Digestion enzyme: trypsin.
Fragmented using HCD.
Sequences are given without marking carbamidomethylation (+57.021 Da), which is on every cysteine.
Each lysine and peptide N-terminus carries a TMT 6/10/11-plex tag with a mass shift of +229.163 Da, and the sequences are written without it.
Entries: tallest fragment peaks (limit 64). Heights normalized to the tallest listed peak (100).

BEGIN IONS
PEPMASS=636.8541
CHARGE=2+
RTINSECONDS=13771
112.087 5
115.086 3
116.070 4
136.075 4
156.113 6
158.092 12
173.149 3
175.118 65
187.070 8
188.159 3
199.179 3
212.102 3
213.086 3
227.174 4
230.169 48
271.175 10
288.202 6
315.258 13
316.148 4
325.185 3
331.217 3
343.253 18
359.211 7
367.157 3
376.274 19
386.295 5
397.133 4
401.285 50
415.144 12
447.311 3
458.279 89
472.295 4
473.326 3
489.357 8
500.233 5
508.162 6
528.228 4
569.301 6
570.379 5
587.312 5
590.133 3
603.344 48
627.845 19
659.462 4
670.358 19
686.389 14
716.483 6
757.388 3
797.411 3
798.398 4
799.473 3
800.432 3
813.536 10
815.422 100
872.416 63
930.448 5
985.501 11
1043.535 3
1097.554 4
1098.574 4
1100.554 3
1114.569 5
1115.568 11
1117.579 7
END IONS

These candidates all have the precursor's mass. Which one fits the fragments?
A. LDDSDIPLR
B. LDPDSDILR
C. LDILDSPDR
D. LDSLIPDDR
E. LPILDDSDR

Option: B; peptide: LDPDSDILR.

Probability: 99%
Fragment assignments:
175.118 → y1
288.202 → y2
401.285 → y3
603.344 → y5
815.422 → y7
930.448 → y8
343.253 → b1
458.279 → b2
670.358 → b4
757.388 → b5
872.416 → b6
985.501 → b7
1098.574 → b8
158.092 → y1-NH3
271.175 → y2-NH3
797.411 → y7-H2O
798.398 → y7-NH3
315.258 → a1
627.845 → parent-H2O^2
199.179 → internal IL-CO
213.086 → internal DP
227.174 → internal IL
316.148 → internal SDI
415.144 → internal DPDS
528.228 → internal PDSDI
112.087 → imm. R-NH3
230.169 → tag ion